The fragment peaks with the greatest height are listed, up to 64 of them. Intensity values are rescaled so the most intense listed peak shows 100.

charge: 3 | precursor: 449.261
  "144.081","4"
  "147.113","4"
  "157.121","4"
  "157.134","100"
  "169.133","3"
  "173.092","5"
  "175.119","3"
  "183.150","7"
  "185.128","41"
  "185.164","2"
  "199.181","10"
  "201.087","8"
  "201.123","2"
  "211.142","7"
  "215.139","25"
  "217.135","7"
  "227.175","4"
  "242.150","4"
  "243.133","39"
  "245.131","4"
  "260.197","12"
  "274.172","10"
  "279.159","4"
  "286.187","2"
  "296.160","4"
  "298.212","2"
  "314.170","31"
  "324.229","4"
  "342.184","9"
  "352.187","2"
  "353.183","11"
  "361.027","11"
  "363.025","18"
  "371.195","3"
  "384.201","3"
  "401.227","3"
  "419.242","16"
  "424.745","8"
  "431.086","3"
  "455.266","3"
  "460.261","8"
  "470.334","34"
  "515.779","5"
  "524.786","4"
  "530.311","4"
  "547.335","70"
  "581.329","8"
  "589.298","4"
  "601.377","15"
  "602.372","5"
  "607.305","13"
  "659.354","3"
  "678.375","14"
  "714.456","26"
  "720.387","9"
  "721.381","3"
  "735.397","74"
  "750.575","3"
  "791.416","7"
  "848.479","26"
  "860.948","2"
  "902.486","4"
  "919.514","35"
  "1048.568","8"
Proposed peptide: ALLEALGMPFRK
Assignment confidence: high, 99%
Calculated monoisotopic mass: 1344.7588 Da
Matched intensity: 70%
Backbone bonds with an ion: 8 of 11
Protein's organism: Bdellovibrio bacteriovorus
Annotation:
* 147.11 = y1
* 547.34 = y4
* 274.17 = y4(2+)
* 678.38 = y5
* 735.40 = y6
* 848.48 = y7
* 424.75 = y7(2+)
* 919.51 = y8
* 460.26 = y8(2+)
* 1048.57 = y9
* 524.79 = y9(2+)
* 581.33 = y10(2+)
* 185.13 = b2
* 298.21 = b3
* 286.19 = y2-17
* 217.14 = y3-17(2+)
* 530.31 = y4-17
* 902.49 = y8-17
* 515.78 = y9-18(2+)
* 157.13 = a2
* 173.09 = internal EA-28
* 199.18 = internal LL-28
* 201.09 = internal EA
* 215.14 = internal LE-28
* 227.18 = internal LL
* 242.15 = internal ALG
* 243.13 = internal LE
* 245.13 = internal PF
* 296.16 = internal LEA-18
* 314.17 = internal LEA
* 371.20 = internal EALG
* 401.23 = internal PFR

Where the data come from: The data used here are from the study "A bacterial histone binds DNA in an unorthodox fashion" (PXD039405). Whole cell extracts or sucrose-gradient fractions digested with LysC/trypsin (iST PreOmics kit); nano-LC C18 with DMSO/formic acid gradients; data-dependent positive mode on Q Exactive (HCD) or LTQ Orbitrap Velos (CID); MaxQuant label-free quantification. Experimental condition: organism: Bdellovibrio bacteriovorus; material: cells; extract: whole cell extract; method: Q Exactive, HCD, 120 min gradient. For digestion, trypsin was used. Peptides were fragmented with HCD.